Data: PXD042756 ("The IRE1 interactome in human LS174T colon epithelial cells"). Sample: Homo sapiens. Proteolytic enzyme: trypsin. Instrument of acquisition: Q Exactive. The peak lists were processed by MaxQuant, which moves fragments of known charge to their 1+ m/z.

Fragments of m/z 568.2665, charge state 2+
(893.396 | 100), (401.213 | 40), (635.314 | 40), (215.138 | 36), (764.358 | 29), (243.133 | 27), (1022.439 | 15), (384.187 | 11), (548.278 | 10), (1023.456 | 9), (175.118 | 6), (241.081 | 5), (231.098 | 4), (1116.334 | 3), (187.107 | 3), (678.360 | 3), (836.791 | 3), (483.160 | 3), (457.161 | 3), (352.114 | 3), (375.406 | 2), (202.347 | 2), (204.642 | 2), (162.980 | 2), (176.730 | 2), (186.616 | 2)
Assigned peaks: y(1) +R at 175.118; y(3) +PE at 401.213; y(4) +F at 548.278; y(5) +S at 635.314; y(6) +E at 764.358; y(7) +E at 893.396; y(8) +E at 1022.439; b(2) +LE at 243.133; y(3)-NH3 at 384.187; a(2) at 215.138
First choice: LEEESFPER
Confidence: very high, 99%
Next best: -
Mods: none
Calculated monoisotopic mass: 1134.5193 Da
Explained intensity: 86%
Precursor neutral mass: 1134.518 Da
Peptide ends: one end was not made by the enzyme
Order not fixed by the main ion series: P7-E8